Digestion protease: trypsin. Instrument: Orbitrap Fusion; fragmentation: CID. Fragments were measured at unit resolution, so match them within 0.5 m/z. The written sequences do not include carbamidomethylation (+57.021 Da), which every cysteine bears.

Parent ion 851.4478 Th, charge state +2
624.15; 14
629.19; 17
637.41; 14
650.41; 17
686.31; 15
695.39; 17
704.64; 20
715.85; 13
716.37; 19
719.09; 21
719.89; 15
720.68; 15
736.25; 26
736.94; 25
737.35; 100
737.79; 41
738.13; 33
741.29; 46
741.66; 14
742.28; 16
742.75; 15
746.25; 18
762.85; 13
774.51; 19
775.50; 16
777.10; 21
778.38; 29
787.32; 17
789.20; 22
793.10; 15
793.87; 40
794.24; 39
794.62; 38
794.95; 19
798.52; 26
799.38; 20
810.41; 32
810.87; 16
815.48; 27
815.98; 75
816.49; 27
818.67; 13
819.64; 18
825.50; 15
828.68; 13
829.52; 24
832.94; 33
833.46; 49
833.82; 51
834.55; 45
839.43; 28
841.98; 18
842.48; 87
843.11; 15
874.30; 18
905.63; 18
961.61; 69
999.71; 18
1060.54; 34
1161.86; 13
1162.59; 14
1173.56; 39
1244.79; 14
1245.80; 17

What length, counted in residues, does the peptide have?
Number of residues: 16.

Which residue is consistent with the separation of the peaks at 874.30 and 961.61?
Between the peaks lies a gap of 87.31, matching serine (S), for which the residue mass is 87.03.

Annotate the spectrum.
y6 650.41
y14^2 737.35
b7 741.29
y7 787.32
prec-H2O^2 842.48
y8 874.30
y9 961.61
y10 1060.54
y11 1173.56
y12 1244.79

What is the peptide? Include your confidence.
TKDIALVSSHSAVMDK
Confidence: near certain